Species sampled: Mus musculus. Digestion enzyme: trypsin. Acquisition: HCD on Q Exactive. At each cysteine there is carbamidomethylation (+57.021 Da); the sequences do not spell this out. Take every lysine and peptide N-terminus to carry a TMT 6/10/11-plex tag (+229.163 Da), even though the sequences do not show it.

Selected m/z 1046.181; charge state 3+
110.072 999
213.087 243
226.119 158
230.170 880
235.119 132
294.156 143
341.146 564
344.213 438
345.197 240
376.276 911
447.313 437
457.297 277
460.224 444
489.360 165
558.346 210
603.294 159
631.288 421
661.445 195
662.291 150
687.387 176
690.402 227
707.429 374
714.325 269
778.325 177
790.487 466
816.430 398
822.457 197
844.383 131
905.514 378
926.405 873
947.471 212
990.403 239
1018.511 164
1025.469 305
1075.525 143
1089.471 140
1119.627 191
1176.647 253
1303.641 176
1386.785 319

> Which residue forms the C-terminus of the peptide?
Lysine [K].

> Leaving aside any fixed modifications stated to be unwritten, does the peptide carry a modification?
Yes, the peptide has oxidation on M5 and dioxidation on W22.

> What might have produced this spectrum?
DDGNM[Oxidation]PDVPSHPQDPLGPSLDW[Dioxidation]LK - highly likely, 90%

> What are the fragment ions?
m/z 376.276: y1+
m/z 489.360: y2+
m/z 707.429: y3+
m/z 822.457: y4+
m/z 1119.627: y7+
m/z 1176.647: y8+
m/z 1386.785: y10+
m/z 345.197: b1+
m/z 460.224: b2+
m/z 631.288: b4+
m/z 778.325: b5+
m/z 990.403: b7+
m/z 1089.471: b8+
m/z 690.402: y3-NH3+
m/z 714.325: b5-CH4SO+
m/z 926.405: b7-CH4SO+
m/z 1025.469: b8-CH4SO+
m/z 603.294: a4+
m/z 213.087: int(PD)
m/z 226.119: int(PQ)
m/z 235.119: int(HP)
m/z 341.146: int(PQD)
m/z 662.291: int(PSHPQD)
m/z 110.072: Imm-H
m/z 230.170: whole tag

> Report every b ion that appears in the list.
b1, b2, b4, b5, b7 and b8.

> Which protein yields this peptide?
NADH dehydrogenase [ubiquinone] 1 alpha subcomplex subunit 3 (Ndufa3, Q9CQ91), residues 59 to 82.

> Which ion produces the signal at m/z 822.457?
m/z 822.457 represents y4+, namely the last 4 residues (DWLK), charge 1+.